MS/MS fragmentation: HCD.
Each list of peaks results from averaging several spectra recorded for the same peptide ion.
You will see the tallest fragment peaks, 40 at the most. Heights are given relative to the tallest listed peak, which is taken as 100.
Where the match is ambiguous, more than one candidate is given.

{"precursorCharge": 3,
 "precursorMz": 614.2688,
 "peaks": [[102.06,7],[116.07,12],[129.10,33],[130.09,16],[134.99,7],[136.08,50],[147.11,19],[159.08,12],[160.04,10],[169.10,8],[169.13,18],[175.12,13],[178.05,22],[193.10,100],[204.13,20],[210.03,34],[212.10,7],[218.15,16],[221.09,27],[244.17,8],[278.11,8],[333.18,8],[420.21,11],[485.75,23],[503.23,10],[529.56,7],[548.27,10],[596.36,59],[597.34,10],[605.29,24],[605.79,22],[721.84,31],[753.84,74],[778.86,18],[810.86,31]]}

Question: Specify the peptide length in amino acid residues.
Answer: The peptide is 15 residues long.

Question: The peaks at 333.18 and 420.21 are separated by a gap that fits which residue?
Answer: Spacing 87.03 -> serine (S), residue mass 87.03.

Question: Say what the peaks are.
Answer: imm. E (102.06), y1-H2O (129.10), y1-NH3 (130.09), imm. Y (136.08), y1 (147.11), a2 (193.10), y2 (204.13), int(NP) (212.10), b2 (221.09), int(YN) (278.11), y3 (333.18), y4 (420.21), y5 (548.27), y12-CH4SO(2+) (721.84), y12(2+) (753.84), y13-CH4SO(2+) (778.86), y13(2+) (810.86)

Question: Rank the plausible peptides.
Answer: GYNPDREM[+15.9949]WQQSEGK
Reliability: secure, 98%
Could also be: -

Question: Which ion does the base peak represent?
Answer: At m/z 193.10: a2, corresponding to the first 2 residues (GY), charge 1+, minus CO.

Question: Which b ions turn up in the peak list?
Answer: b2.